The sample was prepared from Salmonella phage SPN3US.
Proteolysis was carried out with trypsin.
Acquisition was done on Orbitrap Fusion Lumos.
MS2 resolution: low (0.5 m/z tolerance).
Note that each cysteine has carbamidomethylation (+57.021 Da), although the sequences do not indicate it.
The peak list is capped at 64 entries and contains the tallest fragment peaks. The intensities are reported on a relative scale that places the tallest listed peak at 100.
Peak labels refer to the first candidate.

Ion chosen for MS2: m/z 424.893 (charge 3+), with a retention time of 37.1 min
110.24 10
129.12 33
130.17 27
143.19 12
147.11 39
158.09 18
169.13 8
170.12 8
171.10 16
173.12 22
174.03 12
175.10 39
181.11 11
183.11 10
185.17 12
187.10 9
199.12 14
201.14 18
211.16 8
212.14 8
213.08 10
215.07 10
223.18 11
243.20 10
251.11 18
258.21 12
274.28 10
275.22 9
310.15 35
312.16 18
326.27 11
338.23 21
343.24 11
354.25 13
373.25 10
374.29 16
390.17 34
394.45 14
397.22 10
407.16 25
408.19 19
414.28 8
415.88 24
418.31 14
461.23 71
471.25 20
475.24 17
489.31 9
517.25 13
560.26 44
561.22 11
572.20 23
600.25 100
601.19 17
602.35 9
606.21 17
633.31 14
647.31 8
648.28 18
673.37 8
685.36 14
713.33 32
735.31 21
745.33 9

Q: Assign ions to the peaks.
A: a1 at 129.12 | y1-NH3 at 158.09 | y1 at 175.10 | b3 at 343.24 | y3 at 390.17 | b4 at 414.28 | y4 at 461.23 | b5 at 471.25 | y5 at 560.26 | y5 iso1 at 561.22 | b6 at 600.25 | b6 iso1 at 601.19 | y6 at 673.37 | b7 at 713.33

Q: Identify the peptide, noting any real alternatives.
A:
#1 RADAGEIVASQR: 0.99